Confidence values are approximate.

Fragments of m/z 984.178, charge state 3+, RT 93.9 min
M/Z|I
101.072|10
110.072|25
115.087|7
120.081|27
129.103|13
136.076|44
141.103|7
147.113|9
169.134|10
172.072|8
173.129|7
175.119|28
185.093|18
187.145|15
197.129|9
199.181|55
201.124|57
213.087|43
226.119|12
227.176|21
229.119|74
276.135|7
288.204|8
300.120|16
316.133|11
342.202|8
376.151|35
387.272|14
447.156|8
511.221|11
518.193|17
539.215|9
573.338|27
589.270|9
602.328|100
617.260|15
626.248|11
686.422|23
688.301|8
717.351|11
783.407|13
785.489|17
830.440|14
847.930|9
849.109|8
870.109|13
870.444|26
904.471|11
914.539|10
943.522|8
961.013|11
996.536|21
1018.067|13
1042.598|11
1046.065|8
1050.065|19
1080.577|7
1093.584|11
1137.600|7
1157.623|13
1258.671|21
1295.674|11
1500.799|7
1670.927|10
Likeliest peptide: ILPDYYSPAM(ox)LGLK(gg)TDQEVLGELVR
Assignment confidence: 0.99
Close rivals: n/a
Calculated mass: 2949.5158 Da
Explained intensity: 47%
Taxon: Homo sapiens
Identified fragments: 602.328 b5, 199.181 a2, 136.076 immonium Y, 376.151 internal PDY, 175.119 y1, 573.338 y5, 686.422 y6, 1258.671 y11, 227.176 b2, 1050.065 y18++, 785.489 y7, 387.272 y3, 1157.623 y10, 1018.067 y18-CH4SO++, 1042.598 y9, 511.221 internal YYSP, 626.248 internal PDYYS, 1093.584 y19++, 316.133 internal PAM(ox), 1670.927 y14, 101.072 immonium Q, 914.539 y8, 539.215 internal PDYY, 342.202 internal EVL, 1500.799 y12

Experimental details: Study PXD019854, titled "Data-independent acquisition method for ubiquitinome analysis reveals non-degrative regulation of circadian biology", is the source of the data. The analysed material came from Homo sapiens. Proteins were digested with trypsin. Fragmentation by HCD; spectra measured on Q Exactive.